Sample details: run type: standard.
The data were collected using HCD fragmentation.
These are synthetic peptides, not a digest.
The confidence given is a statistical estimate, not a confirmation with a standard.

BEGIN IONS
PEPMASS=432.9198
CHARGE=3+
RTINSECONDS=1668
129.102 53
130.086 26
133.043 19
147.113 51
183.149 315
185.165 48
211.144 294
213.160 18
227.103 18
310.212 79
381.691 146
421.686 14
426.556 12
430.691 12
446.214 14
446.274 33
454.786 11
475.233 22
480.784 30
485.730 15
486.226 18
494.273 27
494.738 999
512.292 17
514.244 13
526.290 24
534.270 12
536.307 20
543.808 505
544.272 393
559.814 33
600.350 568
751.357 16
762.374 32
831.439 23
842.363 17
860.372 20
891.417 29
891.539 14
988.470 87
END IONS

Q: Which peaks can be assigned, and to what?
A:
y1 +K: 147.113
y4 +QC(cam)V: 534.270
y7 +PSL: 831.439
y8^2+ +R: 494.273
y9^2+ +V: 543.808
y10^2+ +L: 600.350
b2 +PL: 211.144
b3 +V: 310.212
b8: 891.539
b8^2+: 446.274
b9^2+ +C(cam): 526.290
y1-H2O: 129.102
y1-NH3: 130.086
a2: 183.149
internal-LV-CO: 185.165
internal-LV: 213.160
imm C(cam): 133.043

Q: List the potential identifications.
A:
1. PLVRPSLQC(cam)VK: secure, 99%
Apparently also in the isolation window: PLVPEMRPAC(cam)K (3+, m/z 433.23): y4 475.233, b5 536.307, y6 762.374, y7 891.417, y8 988.470